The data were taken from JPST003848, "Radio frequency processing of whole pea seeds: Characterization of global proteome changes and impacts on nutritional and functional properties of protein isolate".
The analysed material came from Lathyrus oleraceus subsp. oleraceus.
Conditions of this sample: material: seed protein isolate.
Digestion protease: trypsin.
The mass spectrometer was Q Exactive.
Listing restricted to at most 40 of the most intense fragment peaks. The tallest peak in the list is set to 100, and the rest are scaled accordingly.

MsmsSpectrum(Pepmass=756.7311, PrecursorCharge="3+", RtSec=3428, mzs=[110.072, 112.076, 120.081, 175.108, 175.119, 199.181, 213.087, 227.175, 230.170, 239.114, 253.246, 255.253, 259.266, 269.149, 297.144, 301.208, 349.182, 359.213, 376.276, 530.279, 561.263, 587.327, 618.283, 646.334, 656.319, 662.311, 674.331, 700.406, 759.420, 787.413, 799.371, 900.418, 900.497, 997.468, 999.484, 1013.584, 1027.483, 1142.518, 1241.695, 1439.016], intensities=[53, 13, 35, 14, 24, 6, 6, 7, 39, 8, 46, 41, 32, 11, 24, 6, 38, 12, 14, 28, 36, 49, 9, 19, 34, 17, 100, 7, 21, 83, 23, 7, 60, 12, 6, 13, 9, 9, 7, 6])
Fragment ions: 175.119 y1 | 349.182 y3 | 561.263 y5 | 662.311 y6 | 799.371 y7 | 1027.483 y9 | 1142.518 y10 | 301.208 b1 | 530.279 b3 | 674.331 b5 | 787.413 b6 | 900.497 b7 | 1013.584 b8 | 1241.695 b10 | 656.319 b5-H2O | 646.334 a5 | 759.420 a6 | 199.181 int(IL-CO) | 213.087 int(PD) | 227.175 int(IL) | 239.114 int(HT) | 110.072 immonium H | 230.170 tag ion
Call: [TMT6plex]-ANDGSILLIDEVHTPDSSR
Assignment confidence: 99%
Modified residues: a TMT 6/10/11-plex tag on the N-terminus
Elemental formula: C93[13C]4H159N26[15N]O35
Calculated monoisotopic mass: 2267.1596 Da
Bonds covered: 13 of 18
Organism: Pisum sativum
Neutral mass: 2267.171 Da